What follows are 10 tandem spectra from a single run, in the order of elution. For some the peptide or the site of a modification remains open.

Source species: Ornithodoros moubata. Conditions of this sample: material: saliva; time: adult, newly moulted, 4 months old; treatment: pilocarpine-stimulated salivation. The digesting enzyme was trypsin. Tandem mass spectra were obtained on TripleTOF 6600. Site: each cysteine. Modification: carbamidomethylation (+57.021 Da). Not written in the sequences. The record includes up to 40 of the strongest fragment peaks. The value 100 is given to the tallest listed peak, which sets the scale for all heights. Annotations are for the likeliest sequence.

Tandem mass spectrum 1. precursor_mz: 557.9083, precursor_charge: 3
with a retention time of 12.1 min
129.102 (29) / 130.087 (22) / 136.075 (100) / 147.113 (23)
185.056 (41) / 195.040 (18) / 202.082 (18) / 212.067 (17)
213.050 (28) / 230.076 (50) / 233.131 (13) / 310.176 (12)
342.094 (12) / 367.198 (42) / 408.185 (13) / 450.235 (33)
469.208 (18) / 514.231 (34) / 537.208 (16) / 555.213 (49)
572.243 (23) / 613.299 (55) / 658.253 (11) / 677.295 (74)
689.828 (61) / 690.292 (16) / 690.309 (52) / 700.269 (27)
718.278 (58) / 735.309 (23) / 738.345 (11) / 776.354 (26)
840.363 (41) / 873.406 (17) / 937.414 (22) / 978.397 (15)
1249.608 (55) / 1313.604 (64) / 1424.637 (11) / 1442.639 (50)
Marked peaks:
m/z 136.075: imm(Y)
m/z 677.295: y5+
m/z 1313.604: y10+
m/z 718.278: b6-NH3+
m/z 1249.608: y10-CH4SO+
m/z 613.299: y5-CH4SO+
m/z 1442.639: y11+
m/z 230.076: b2+
m/z 555.213: b5-NH3+
m/z 367.198: y3+
m/z 840.363: y6+
m/z 514.231: y4+
m/z 450.235: y4-CH4SO+
m/z 129.102: y1-H2O+
m/z 213.050: b2-NH3+
m/z 776.354: y6-CH4SO+
m/z 147.113: y1+
m/z 735.309: b6+
m/z 572.243: b5+
m/z 130.087: y1-NH3+
m/z 937.414: y7+
m/z 469.208: y7++
m/z 202.082: a2+
m/z 873.406: y7-CH4SO+
m/z 212.067: b2-H2O+
m/z 978.397: b8-NH3+
m/z 310.176: y2+
m/z 342.094: b3-NH3+
m/z 1424.637: y11-H2O+
Sequence: DNEGRYPYYM[Oxidation]GYK
Assignment confidence: 0.99
Intensity explained: 78%
Cleavages seen: 10 of 12
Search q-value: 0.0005
Measured neutral mass: 1670.703 Da

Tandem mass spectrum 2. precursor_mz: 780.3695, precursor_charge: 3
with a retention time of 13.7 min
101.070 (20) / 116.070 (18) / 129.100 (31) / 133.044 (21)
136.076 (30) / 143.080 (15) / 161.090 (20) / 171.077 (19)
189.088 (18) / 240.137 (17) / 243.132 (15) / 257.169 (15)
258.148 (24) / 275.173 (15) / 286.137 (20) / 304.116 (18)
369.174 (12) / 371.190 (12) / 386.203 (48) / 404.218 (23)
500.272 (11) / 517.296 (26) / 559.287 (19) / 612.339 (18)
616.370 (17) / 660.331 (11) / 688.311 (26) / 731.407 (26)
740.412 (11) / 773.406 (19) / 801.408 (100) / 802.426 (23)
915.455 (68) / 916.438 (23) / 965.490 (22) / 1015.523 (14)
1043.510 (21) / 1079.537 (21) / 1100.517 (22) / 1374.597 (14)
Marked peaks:
m/z 801.408: b7+
m/z 915.455: b8+
m/z 386.203: y3-H2O+
m/z 129.100: y1-H2O+
m/z 136.076: imm(Y)
m/z 688.311: b6+
m/z 731.407: y6+
m/z 517.296: y4+
m/z 258.148: y2-NH3+
m/z 802.426: y7+
m/z 404.218: y3+
m/z 1100.517: b10+
m/z 965.490: y8+
m/z 133.044: imm(C(cam))
m/z 1079.537: y9+
m/z 1043.510: b9+
m/z 161.090: a2+
m/z 101.070: imm(Q)
m/z 286.137: int. ADV
m/z 559.287: b5+
m/z 171.077: b2-H2O+
m/z 773.406: a7+
m/z 189.088: b2+
m/z 304.116: b3+
m/z 616.370: y5+
m/z 243.132: int. EI
m/z 275.173: y2+
m/z 1374.597: b12+
m/z 1015.523: a9+
m/z 371.190: int. IEQ
m/z 660.331: a6+
m/z 500.272: y4-NH3+
Sequence: STDVREINQGCNYADVIEQK
Assignment confidence: 0.99
Intensity explained: 86%
Cleavages seen: 16 of 19
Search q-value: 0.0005
Measured neutral mass: 2338.087 Da

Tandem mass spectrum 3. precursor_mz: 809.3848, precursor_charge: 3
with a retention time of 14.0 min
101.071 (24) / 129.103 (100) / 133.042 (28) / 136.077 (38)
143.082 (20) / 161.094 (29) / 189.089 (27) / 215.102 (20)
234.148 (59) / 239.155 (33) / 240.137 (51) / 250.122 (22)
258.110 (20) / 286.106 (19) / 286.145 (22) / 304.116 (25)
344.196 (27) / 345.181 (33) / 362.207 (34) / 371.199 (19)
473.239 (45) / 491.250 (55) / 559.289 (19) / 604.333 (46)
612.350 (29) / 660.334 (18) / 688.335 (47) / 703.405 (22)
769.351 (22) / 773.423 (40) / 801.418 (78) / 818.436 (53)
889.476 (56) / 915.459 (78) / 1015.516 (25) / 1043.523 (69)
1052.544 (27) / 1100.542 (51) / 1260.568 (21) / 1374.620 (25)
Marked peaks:
m/z 915.459: b8+
m/z 801.418: b7+
m/z 1043.523: b9+
m/z 234.148: y2+
m/z 889.476: y8+
m/z 491.250: y4+
m/z 818.436: y7+
m/z 1100.542: b10+
m/z 688.335: b6+
m/z 604.333: y5+
m/z 473.239: y4-H2O+
m/z 773.423: a7+
m/z 136.077: imm(Y)
m/z 362.207: y3+
m/z 345.181: y3-NH3+
m/z 161.094: a2+
m/z 133.042: imm(C(cam))
m/z 344.196: y3-H2O+
m/z 1052.544: y9+
m/z 189.089: b2+
m/z 1015.516: a9+
m/z 1374.620: b12+
m/z 304.116: b3+
m/z 101.071: imm(Q)
m/z 286.145: int. ADV
m/z 703.405: y6+
m/z 769.351: b13++
m/z 1260.568: b11+
m/z 258.110: int. EQ
m/z 215.102: int. DV
m/z 286.106: b3-H2O+
m/z 371.199: int. IEQ
m/z 559.289: b5+
m/z 660.334: a6+
Sequence: STDVREINQGCNYADVIEQKS
Assignment confidence: 0.99
Intensity explained: 83%
Cleavages seen: 17 of 20
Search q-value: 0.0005
Measured neutral mass: 2425.133 Da

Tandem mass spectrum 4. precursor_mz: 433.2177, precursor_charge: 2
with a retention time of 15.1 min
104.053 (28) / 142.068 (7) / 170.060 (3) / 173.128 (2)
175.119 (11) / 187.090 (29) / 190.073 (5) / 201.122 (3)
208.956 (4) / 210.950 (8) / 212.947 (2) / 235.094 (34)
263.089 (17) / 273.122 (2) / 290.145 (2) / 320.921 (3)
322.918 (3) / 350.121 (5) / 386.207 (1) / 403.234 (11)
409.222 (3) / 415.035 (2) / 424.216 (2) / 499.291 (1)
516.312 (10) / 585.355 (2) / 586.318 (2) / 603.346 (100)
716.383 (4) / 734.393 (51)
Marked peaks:
m/z 603.346: y5+
m/z 734.393: y6+
m/z 235.094: a2+
m/z 104.053: imm(M)
m/z 263.089: b2+
m/z 175.119: y1+
m/z 403.234: y3+
m/z 516.312: y4+
m/z 350.121: b3+
m/z 716.383: y6-H2O+
m/z 201.122: int. SL
m/z 290.145: y2+
m/z 586.318: y5-NH3+
m/z 173.128: int. SL-CO
m/z 273.122: y2-NH3+
m/z 424.216: p-H2O++
m/z 386.207: y3-NH3+
m/z 499.291: y4-NH3+
Sequence: MMSLLDR
Assignment confidence: 0.99
Intensity explained: 80%
Cleavages seen: 6 of 6
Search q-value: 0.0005
Measured neutral mass: 864.421 Da

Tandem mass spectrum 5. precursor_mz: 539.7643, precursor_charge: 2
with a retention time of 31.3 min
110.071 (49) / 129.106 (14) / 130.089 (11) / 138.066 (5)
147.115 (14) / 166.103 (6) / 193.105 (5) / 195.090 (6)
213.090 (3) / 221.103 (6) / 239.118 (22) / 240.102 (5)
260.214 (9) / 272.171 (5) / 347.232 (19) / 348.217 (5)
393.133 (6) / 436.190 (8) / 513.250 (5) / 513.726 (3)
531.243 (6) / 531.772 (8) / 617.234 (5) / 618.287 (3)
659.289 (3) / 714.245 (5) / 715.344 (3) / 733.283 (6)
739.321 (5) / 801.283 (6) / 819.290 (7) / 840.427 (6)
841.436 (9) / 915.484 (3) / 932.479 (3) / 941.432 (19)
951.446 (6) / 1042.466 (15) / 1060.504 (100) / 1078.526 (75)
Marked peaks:
m/z 1078.526: p+
m/z 110.071: imm(H)
m/z 239.118: b2+
m/z 347.232: y3+
m/z 129.106: y1-H2O+
m/z 147.115: y1+
m/z 130.089: y1-NH3+
m/z 436.190: b4-H2O+
m/z 221.103: b2-H2O+
m/z 840.427: y7+
m/z 531.243: p-NH3++
Sequence: HTTNYDSLK
Assignment confidence: 0.99
Intensity explained: 46%
Cleavages seen: 3 of 8
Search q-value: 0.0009
Measured neutral mass: 1077.514 Da

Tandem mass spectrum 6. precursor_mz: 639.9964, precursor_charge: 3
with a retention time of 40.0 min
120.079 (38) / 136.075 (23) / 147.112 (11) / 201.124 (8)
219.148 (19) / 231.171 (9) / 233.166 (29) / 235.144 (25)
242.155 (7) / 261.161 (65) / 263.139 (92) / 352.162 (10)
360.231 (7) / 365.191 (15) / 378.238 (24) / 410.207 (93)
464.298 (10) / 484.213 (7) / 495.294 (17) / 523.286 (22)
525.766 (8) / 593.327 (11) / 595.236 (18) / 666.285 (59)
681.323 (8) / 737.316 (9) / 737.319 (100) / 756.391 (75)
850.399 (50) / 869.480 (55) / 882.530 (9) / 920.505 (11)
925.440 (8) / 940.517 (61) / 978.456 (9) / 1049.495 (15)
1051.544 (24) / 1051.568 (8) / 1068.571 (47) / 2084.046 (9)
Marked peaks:
m/z 737.319: b7+
m/z 756.391: y6+
m/z 261.161: int. FI
m/z 940.517: y8+
m/z 666.285: b6+
m/z 869.480: y7+
m/z 850.399: b8+
m/z 1068.571: y9+
m/z 120.079: imm(F)
m/z 233.166: int. FI-CO
m/z 1051.544: y9-NH3+
m/z 136.075: imm(Y)
m/z 595.236: b5+
m/z 1049.495: b10+
m/z 593.327: y5+
m/z 147.112: y1+
m/z 352.162: b3+
m/z 978.456: b9+
Sequence: DHVDQAALQAIYEGFIK
Assignment confidence: 0.99
Intensity explained: 62%
Cleavages seen: 10 of 16
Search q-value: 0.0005
Measured neutral mass: 1916.967 Da

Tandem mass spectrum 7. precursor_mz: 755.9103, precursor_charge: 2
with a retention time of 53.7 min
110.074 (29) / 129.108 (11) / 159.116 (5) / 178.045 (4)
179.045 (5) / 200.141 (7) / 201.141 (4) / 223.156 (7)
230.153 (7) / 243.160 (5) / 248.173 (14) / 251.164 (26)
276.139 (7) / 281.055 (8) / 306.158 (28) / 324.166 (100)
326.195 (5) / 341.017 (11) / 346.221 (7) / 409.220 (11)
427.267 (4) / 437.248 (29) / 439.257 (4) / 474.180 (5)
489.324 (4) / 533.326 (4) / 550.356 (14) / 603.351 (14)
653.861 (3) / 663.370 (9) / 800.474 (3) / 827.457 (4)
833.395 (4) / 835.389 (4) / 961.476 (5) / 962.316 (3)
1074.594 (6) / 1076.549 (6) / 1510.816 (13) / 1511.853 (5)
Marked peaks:
m/z 324.166: b3+
m/z 437.248: b4+
m/z 110.074: imm(H)
m/z 306.158: b3-H2O+
m/z 603.351: y5+
m/z 550.356: b5+
m/z 1510.816: p+
m/z 230.153: y2-H2O+
m/z 1074.594: y9+
m/z 159.116: a2+
m/z 961.476: y8+
m/z 833.395: y7+
m/z 653.861: y11-H2O++
Sequence: SVHLLKDDNQLTK
Assignment confidence: 0.90
Intensity explained: 58%
Cleavages seen: 5 of 12
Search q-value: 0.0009
Measured neutral mass: 1509.806 Da

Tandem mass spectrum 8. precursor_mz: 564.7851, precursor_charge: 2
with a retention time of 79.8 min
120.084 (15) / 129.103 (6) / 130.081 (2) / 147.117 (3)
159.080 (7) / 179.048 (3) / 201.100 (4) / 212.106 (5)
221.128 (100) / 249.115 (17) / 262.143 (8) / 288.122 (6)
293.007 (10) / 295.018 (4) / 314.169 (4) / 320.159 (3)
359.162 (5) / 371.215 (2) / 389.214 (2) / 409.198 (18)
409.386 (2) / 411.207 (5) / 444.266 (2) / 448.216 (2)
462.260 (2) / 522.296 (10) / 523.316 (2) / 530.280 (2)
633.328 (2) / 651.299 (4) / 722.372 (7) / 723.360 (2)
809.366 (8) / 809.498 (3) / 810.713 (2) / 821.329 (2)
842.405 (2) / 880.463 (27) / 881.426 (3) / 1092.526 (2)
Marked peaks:
m/z 221.128: a2+
m/z 880.463: y8+
m/z 409.198: y3+
m/z 249.115: b2+
m/z 522.296: y4+
m/z 262.143: y2+
m/z 159.080: int. AS
m/z 722.372: y6+
m/z 129.103: y1-H2O+
m/z 288.122: int. SAE
m/z 359.162: int. ASAE
m/z 314.169: int. AEL
m/z 147.117: y1+
m/z 320.159: b3+
m/z 633.328: y5-H2O+
Sequence: TFASAELFDK
Assignment confidence: 0.99
Intensity explained: 71%
Cleavages seen: 7 of 9
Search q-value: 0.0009
Measured neutral mass: 1127.556 Da

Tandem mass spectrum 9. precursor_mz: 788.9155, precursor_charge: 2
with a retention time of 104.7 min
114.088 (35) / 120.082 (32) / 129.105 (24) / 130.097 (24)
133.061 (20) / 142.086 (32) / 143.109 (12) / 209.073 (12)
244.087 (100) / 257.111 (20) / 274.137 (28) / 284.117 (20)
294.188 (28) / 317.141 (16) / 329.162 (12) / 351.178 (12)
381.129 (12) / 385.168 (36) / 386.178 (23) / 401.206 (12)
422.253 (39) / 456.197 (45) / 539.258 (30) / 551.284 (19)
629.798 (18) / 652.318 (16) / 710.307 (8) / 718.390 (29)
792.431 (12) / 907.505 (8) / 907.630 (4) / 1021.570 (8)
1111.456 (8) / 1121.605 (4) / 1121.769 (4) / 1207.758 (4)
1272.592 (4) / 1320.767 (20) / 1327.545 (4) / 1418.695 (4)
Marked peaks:
m/z 456.197: b4+
m/z 422.253: y4+
m/z 385.168: b3+
m/z 114.088: a1+
m/z 142.086: b1+
m/z 120.082: imm(F)
m/z 539.258: b5-H2O+
m/z 718.390: y13++
m/z 294.188: y2+
m/z 129.105: y1-H2O+
m/z 1320.767: y12+
m/z 257.111: b2+
m/z 551.284: y5+
m/z 652.318: b6-H2O+
m/z 401.206: int. ATLD
m/z 792.431: y7+
m/z 907.505: y8+
m/z 1418.695: y13-NH3+
m/z 1121.605: y10+
Sequence: [Acetyl]-VDQATLDKLEAGFK
Assignment confidence: 0.99
Intensity explained: 56%
Cleavages seen: 9 of 13
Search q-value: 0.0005
Measured neutral mass: 1575.816 Da

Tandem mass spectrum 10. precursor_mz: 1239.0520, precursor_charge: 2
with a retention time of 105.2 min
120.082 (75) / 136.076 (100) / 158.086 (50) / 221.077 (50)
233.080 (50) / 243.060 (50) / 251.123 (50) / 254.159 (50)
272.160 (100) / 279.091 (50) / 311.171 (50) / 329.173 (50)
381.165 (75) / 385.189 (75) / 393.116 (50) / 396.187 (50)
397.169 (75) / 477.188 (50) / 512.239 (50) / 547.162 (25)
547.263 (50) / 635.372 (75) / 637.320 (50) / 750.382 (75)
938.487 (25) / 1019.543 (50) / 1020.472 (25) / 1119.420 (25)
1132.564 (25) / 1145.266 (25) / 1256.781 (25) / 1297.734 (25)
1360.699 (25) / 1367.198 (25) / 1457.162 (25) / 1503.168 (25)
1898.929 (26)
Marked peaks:
m/z 136.076: imm(Y)
m/z 120.082: imm(F)
m/z 635.372: y5+
m/z 750.382: y6+
m/z 254.159: y2-H2O+
m/z 279.091: b2+
m/z 1132.564: y10-CH4SO+
Sequence: YDYGGFSQLSYIM[Oxidation]ADDSYLPR
Assignment confidence: 0.60
Measured neutral mass: 2476.089 Da